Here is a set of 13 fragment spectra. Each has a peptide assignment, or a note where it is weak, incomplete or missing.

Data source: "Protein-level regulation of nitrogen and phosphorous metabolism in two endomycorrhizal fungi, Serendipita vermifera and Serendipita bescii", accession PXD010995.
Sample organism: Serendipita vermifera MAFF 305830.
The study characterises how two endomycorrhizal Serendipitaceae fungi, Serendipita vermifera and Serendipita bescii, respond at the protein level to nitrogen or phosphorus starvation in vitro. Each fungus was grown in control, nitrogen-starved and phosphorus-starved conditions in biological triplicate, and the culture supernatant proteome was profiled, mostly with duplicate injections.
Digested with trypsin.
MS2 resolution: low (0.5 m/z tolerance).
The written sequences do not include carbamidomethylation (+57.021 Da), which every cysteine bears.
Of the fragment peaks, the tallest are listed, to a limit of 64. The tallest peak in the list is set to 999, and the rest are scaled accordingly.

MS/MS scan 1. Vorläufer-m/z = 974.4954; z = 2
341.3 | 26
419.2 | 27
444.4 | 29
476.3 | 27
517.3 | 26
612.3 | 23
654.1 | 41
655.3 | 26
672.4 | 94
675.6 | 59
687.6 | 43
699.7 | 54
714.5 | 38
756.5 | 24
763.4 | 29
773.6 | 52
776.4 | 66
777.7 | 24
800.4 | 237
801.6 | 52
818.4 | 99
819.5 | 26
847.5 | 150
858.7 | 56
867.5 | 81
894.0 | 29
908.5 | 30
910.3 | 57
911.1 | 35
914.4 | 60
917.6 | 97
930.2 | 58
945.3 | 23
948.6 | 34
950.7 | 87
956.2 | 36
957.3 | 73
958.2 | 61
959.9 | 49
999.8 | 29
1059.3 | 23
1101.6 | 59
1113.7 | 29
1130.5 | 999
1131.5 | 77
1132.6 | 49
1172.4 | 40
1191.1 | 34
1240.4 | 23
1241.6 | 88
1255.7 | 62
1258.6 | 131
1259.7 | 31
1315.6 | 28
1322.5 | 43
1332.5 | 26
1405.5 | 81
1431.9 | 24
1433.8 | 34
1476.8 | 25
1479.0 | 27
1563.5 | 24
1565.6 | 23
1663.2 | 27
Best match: TIGLSAFQPADATSANDLR [0.99]
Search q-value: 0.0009; Source protein: Uncharacterized protein (M408DRAFT_308414, A0A0C2WQJ8)
Peaks accounted for:
  517.3 y4
  672.4 b7-H2O
  776.4 y7
  800.4 b8-H2O
  801.6 b8-H2O isotope
  818.4 b8
  819.5 b8 isotope
  847.5 y8
  867.5 y17++
  1101.6 b11
  1130.5 y11
  1131.5 y11 isotope
  1241.6 y12-NH3
  1255.7 b13-H2O
  1258.6 y12
  1259.7 y12 isotope
  1405.5 y13
  1476.8 y14

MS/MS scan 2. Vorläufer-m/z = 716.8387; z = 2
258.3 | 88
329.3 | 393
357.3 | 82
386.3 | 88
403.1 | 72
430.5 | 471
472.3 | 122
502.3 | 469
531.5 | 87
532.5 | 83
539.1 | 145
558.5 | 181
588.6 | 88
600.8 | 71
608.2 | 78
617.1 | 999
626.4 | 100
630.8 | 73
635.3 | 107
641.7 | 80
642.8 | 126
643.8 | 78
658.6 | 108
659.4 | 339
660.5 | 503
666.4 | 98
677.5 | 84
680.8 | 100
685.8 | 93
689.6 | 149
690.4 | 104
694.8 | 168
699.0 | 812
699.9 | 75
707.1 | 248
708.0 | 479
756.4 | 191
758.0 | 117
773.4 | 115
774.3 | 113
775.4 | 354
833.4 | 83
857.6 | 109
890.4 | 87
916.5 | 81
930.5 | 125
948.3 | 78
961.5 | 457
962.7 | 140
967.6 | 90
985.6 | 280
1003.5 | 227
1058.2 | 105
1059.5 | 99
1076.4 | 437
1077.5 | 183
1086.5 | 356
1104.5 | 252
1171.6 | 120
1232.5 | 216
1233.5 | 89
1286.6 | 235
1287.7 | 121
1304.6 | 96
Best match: TVGVDADDERLDK [0.90]
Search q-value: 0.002; Source protein: 60S acidic ribosomal protein P2 (M408DRAFT_12672, A0A0C2W484)
Peaks accounted for:
  258.3 b3
  329.3 a4
  357.3 b4
  472.3 b5
  531.5 y4
  539.1 y9++
  588.6 y10++
  617.1 y11++
  660.5 y5
  666.4 y12++
  708.0 precursor-H2O++
  773.4 b8
  775.4 y6
  890.4 y7
  961.5 y8
  962.7 y8 isotope
  1076.4 y9
  1077.5 y9 isotope
  1171.6 b11
  1232.5 y11
  1233.5 y11 isotope
  1286.6 b12
  1287.7 b12 isotope

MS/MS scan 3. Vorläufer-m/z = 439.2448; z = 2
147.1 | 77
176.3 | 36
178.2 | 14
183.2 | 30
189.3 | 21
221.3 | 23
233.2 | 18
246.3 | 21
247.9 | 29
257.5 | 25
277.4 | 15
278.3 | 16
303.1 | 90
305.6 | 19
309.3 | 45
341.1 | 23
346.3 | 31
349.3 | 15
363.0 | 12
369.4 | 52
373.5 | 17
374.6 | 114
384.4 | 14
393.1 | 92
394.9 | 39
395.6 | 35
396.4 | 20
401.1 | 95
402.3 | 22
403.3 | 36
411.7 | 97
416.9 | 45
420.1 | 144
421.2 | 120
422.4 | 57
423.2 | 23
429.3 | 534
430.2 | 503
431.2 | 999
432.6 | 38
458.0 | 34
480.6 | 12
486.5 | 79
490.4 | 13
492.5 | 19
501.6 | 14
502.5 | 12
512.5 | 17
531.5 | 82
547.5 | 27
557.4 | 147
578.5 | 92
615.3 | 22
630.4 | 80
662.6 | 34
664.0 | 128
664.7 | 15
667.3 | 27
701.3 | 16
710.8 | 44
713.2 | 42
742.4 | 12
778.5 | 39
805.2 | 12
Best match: unidentified

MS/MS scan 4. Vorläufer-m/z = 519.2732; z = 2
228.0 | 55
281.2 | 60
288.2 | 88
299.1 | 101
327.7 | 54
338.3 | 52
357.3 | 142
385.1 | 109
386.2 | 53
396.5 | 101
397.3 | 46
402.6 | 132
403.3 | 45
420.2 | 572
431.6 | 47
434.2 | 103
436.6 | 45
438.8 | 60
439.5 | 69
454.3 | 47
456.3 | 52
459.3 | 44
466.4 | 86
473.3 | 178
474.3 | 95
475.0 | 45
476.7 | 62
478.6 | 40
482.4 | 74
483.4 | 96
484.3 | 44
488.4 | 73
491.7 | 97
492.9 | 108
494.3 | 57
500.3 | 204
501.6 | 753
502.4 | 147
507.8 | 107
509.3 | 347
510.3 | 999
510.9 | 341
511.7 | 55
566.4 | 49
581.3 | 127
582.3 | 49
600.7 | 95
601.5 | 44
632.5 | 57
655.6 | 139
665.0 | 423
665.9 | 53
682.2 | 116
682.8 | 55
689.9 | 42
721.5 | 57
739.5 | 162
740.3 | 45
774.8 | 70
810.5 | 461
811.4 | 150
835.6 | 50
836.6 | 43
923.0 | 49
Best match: LNAGTSGVYR [0.95]
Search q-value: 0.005; Source protein: Aminopeptidase (M408DRAFT_23442, A0A0C2XI64)
Peaks accounted for:
  228.0 b2
  281.2 b3-H2O
  299.1 b3
  420.2 y3-NH3
  494.3 y4
  510.3 precursor-H2O++
  581.3 y5
  582.3 y5 isotope
  682.2 y6 or b8-H2O
  721.5 y7-H2O
  739.5 y7
  740.3 y7 isotope
  810.5 y8
  811.4 y8 isotope

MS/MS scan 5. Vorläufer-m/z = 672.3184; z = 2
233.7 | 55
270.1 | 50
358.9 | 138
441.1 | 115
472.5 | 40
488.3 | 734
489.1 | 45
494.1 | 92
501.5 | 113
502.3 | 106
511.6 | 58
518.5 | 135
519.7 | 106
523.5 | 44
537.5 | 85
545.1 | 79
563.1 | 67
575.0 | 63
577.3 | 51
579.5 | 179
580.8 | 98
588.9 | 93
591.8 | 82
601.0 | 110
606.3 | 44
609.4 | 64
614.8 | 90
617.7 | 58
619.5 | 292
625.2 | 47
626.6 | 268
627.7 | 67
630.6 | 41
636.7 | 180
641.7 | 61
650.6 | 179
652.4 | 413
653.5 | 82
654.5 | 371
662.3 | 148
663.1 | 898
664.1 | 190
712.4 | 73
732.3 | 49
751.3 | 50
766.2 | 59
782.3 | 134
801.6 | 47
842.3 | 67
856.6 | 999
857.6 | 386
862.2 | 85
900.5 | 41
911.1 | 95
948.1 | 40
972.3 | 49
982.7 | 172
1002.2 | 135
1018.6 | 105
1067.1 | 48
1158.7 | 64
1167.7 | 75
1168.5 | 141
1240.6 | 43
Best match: no reliable match

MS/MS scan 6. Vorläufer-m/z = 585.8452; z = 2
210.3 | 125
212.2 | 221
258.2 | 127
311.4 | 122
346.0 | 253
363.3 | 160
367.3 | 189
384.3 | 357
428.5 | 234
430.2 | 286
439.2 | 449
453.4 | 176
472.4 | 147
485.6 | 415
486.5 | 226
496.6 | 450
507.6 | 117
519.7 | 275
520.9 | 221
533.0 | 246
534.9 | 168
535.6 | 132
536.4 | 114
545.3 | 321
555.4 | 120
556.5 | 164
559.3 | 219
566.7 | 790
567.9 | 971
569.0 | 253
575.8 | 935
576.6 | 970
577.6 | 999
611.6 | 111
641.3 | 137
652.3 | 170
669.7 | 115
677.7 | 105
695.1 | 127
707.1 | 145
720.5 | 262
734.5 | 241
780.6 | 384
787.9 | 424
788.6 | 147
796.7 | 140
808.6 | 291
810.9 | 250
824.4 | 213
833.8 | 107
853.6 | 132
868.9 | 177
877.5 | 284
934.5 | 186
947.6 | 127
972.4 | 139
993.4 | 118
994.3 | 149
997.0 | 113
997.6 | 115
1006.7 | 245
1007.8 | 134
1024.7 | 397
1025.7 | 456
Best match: LNRPLTLSEK [0.95]
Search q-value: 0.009; Source protein: Aconitate hydratase, mitochondrial (M408DRAFT_68108, A0A0C3BB19)
Peaks accounted for:
  210.3 b2-H2O
  346.0 y6++
  363.3 y3
  367.3 b3-NH3
  384.3 b3
  453.4 a4
  472.4 y8++
  808.6 b7
  1006.7 b9-H2O
  1007.8 b9-H2O isotope
  1024.7 b9

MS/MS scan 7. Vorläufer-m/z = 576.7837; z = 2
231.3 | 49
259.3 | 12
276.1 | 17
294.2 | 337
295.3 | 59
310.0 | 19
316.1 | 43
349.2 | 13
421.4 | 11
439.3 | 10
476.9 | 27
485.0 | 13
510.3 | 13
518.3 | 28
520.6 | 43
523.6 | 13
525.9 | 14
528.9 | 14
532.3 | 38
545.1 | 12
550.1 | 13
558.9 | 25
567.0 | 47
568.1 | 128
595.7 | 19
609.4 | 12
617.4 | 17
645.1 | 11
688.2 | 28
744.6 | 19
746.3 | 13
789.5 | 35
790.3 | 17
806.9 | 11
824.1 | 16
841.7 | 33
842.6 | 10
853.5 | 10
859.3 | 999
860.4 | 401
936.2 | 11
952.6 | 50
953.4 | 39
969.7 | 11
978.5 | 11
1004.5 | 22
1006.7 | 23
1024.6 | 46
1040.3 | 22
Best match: no reliable match

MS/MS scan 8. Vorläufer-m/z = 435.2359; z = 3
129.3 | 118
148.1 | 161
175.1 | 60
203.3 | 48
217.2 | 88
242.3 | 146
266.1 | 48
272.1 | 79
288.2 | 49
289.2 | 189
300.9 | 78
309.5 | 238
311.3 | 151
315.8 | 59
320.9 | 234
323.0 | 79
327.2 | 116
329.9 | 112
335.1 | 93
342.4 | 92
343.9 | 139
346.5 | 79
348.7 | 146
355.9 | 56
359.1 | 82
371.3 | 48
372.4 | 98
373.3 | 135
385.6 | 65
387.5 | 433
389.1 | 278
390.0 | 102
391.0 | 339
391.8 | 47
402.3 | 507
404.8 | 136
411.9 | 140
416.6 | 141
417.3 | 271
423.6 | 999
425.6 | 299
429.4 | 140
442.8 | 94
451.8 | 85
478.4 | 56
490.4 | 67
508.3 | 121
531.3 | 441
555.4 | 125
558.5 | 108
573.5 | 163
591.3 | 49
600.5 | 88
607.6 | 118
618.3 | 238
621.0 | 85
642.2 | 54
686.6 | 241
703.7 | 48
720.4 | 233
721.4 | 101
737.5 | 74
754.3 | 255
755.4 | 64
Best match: no peptide assigned

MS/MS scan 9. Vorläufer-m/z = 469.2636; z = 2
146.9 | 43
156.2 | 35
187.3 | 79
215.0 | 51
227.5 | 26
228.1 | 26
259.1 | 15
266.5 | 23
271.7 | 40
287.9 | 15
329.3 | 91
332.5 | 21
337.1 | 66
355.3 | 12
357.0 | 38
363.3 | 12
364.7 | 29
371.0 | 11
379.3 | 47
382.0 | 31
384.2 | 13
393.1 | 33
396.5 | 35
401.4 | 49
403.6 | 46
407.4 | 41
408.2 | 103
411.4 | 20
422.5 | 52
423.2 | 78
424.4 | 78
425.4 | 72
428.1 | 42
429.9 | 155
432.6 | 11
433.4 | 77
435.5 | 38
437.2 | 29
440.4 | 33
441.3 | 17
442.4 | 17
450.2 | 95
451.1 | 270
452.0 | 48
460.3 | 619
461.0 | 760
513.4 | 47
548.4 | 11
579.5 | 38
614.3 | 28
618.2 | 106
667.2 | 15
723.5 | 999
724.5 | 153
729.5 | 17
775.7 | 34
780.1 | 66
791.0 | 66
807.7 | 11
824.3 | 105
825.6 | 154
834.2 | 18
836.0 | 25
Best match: unknown

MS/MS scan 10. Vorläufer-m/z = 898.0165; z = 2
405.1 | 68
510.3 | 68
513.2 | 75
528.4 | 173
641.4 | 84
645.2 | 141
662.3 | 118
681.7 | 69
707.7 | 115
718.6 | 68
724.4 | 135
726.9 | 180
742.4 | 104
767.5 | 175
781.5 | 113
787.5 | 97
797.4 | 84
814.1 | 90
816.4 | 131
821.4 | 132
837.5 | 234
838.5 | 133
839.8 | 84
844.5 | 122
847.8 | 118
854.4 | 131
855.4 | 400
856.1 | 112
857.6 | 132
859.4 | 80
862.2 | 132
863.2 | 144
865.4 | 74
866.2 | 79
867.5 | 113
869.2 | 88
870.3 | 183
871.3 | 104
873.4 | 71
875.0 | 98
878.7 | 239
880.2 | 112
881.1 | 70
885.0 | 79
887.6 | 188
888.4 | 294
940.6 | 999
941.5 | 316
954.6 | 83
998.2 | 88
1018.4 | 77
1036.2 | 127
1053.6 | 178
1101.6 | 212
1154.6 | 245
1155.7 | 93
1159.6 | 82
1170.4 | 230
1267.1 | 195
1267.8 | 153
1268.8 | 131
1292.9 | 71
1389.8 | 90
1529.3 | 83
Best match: VVETVITLPQESGPVVK [0.90]
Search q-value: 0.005
Peaks accounted for:
  510.3 b5-H2O
  528.4 b5
  641.4 b6
  724.4 b7-H2O
  742.4 b7
  837.5 b8-H2O
  838.5 b8-H2O isotope
  855.4 b8
  940.6 y9
  941.5 y9 isotope
  1053.6 y10
  1154.6 y11
  1155.7 y11 isotope
  1267.8 y12
  1268.8 y12 isotope

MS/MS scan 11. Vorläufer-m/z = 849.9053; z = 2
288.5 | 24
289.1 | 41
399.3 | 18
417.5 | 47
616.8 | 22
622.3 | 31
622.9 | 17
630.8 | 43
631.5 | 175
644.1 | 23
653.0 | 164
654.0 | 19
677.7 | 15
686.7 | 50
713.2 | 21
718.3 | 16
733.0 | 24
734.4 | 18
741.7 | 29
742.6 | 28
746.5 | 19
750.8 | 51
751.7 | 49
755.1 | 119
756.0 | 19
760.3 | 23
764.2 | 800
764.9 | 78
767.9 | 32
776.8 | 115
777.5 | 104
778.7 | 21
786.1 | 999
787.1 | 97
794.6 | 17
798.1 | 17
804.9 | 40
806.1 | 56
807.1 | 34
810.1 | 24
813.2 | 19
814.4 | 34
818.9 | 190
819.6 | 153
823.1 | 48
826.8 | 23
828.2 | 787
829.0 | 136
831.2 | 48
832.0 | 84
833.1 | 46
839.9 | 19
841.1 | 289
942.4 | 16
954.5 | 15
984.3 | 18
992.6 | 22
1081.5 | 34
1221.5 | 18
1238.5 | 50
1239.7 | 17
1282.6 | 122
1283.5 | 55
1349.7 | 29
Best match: no peptide assigned

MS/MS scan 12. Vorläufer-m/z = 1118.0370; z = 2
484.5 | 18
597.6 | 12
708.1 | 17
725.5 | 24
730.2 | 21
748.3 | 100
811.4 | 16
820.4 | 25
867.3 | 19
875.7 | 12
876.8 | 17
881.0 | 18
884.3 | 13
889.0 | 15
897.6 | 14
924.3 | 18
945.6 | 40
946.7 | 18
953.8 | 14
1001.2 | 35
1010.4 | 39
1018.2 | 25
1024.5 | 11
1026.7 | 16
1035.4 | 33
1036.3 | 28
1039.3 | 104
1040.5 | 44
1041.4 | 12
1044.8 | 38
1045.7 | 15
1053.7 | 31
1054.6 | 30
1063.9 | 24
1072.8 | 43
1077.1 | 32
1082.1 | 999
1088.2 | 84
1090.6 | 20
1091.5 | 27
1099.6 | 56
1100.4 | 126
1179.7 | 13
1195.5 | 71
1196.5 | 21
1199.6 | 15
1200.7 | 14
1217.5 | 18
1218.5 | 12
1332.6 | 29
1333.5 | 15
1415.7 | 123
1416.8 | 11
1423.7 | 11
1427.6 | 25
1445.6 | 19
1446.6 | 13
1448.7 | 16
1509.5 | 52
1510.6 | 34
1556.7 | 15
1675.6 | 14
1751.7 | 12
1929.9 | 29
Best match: unknown

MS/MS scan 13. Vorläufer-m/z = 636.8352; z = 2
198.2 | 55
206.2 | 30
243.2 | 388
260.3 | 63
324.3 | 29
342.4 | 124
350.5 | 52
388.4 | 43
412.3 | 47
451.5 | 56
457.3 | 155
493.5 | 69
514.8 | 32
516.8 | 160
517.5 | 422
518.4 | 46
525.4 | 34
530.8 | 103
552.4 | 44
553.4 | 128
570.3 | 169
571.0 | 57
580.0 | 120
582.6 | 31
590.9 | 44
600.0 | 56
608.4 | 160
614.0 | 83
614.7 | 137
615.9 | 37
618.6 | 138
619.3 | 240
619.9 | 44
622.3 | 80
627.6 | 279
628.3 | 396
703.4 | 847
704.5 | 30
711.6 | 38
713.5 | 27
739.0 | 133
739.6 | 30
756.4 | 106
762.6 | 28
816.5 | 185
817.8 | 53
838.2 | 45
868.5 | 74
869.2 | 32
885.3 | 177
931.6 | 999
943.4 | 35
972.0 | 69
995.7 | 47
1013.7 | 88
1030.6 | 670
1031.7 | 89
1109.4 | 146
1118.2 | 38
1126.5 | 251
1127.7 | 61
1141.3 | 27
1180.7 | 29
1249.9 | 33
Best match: unknown